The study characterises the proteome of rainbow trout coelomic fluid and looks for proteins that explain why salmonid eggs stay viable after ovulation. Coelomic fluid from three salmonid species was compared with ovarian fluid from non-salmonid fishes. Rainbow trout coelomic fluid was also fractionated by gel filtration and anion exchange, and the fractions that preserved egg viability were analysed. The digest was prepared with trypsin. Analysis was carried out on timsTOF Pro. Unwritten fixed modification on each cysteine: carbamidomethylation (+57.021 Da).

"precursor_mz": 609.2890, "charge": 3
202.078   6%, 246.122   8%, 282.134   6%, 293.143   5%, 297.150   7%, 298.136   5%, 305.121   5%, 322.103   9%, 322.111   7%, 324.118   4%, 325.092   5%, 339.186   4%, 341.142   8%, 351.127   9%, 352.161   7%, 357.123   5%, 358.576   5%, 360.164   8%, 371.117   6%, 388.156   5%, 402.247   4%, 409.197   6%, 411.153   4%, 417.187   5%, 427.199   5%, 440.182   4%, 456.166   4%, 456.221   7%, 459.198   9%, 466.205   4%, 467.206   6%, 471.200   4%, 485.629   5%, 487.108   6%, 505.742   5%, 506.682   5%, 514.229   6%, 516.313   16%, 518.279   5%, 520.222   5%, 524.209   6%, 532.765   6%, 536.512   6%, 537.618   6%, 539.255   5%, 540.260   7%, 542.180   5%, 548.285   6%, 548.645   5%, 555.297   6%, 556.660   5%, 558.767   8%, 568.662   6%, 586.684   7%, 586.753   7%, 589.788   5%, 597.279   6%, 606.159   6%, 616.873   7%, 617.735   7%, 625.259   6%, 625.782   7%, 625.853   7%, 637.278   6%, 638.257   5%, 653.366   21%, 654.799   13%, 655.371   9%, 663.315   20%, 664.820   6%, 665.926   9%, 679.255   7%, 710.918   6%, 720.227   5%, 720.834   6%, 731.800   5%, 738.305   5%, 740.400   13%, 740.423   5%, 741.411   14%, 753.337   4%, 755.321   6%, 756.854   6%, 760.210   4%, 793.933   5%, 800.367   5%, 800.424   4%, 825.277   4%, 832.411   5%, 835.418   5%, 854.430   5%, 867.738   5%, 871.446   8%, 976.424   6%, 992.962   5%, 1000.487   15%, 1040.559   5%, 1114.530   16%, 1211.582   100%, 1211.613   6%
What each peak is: 1211.582 y(10), 653.366 y(5), 663.315 y(11)²⁺, 516.313 y(4), 1114.530 y(9), 1000.487 y(8), 654.799 y(11)-NH3²⁺, 740.400 y(6), 871.446 y(7), 597.279 b(5)-H2O, 298.136 b(3)-NH3
What it could be: {"LNSWNPNEMSHLVER": 0.99}
Calculated monoisotopic mass: 1824.8577 Da
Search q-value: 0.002
Order not fixed by the main ion series: L1-W4, L12-R15